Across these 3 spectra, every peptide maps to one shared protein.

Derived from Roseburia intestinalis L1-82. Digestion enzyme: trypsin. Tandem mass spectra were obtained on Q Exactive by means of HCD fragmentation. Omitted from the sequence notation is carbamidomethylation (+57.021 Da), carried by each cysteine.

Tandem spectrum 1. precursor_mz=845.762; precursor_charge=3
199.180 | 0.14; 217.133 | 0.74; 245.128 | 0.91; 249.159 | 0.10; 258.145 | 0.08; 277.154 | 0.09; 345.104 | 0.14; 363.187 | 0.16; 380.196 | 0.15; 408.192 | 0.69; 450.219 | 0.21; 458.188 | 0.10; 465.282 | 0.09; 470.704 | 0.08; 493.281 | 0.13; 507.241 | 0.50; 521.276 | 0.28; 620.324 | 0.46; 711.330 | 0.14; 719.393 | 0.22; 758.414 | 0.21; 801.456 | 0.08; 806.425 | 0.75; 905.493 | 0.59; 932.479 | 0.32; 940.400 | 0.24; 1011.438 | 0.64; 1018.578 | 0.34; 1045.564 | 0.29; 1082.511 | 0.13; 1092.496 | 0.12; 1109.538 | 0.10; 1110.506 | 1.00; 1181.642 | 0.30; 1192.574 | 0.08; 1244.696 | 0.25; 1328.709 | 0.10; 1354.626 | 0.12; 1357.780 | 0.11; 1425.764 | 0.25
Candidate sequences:
1) LTETHENDAVPFYLVSVIGSSEK [0.99]
Matched peaks: y3 = 363.187, y4 = 450.219, y5 = 507.241, y6 = 620.324, y7 = 719.393, y8 = 806.425, y9 = 905.493, y10 = 1018.578, y11 = 1181.642, y12 = 1328.709, y13 = 1425.764, b6 = 711.330, b8 = 940.400, b8^2+ = 470.704, b9 = 1011.438, b10 = 1110.506, b12 = 1354.626, y2-18 = 258.145, b10-18 = 1092.496, a10 = 1082.511, int PF-28 = 217.133, int PF = 245.128, int YL-28 = 249.159, int YL = 277.154, int PFY = 408.192, int PFYL = 521.276

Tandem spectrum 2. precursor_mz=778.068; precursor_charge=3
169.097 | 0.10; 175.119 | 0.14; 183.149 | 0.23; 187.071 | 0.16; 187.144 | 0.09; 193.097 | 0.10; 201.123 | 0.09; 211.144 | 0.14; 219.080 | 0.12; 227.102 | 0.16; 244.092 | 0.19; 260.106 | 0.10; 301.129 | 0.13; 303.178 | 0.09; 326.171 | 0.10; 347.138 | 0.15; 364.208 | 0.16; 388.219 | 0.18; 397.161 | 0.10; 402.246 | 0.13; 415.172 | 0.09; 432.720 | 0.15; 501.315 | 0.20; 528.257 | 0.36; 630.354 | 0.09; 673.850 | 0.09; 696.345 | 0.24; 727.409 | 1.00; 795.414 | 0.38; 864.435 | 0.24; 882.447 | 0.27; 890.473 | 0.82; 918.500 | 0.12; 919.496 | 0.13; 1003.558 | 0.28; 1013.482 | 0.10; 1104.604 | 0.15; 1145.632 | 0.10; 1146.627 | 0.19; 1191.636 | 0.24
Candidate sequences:
1) HYNLPAVSMQSTIYPEVVAGR [0.99]
Matched peaks: y1 = 175.119, y3 = 303.178, y4 = 402.246, y5 = 501.315, y6 = 630.354, y7 = 727.409, y7^2+ = 364.208, y8 = 890.473, y9 = 1003.558, y10 = 1104.604, y11 = 1191.636, b2 = 301.129, b3 = 415.172, b4 = 528.257, b6 = 696.345, b7 = 795.414, b8 = 882.447, b9 = 1013.482, b3-18 = 397.161, b8-18 = 864.435, b8-18^2+ = 432.720, int PA = 169.097, int LP-28 = 183.149, int LP = 211.144, int SM = 219.080, int PE = 227.102, int MQ = 260.106, int PEV = 326.171, int SMQ = 347.138

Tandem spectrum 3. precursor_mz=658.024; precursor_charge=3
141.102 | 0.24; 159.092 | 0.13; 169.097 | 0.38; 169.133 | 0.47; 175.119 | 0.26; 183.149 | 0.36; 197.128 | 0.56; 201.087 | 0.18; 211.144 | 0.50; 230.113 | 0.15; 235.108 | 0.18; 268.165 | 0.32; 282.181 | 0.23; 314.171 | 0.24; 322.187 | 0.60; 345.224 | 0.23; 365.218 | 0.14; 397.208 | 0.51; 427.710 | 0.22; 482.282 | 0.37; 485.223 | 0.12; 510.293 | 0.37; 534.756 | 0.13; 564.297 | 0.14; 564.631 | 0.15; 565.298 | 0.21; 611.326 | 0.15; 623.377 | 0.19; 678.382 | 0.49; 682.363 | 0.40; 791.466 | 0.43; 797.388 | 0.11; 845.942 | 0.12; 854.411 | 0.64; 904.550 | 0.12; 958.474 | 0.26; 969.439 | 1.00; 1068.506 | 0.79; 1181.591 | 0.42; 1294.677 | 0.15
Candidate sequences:
1) LPAPVAEIIVDGDAEHAVR [0.99]
Matched peaks: y1 = 175.119, y3 = 345.224, y4 = 482.282, y5 = 611.326, y6 = 682.363, y7 = 797.388, y8 = 854.411, y8^2+ = 427.710, y9 = 969.439, y9^2+ = 485.223, y10 = 1068.506, y10^2+ = 534.756, y11 = 1181.591, y12 = 1294.677, y16^2+ = 845.942, y16^3+ = 564.297, b2 = 211.144, b3 = 282.181, b7 = 678.382, b8 = 791.466, b9 = 904.550, a2 = 183.149, int PA-28 = 141.102, int PA = 169.097, int PV-28 = 169.133, int PV = 197.128, int AE = 201.087, int APV = 268.165, int AEI = 314.171, int PAPV = 365.218, int PVAE = 397.208, int PVAEI = 510.293, int PAPVAE = 565.298, int PVAEII = 623.377, y16^3+ 13C = 564.631

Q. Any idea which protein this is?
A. Acetylxylan esterase (axe2, C7G6F8).

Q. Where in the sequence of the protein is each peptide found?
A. HYNLPAVSMQSTIYPEVVAGR (161-181), LPAPVAEIIVDGDAEHAVR (299-317), LTETHENDAVPFYLVSVIGSSEK (350-372).

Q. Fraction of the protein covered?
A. Residue count: 63 covered of 372 total (17%).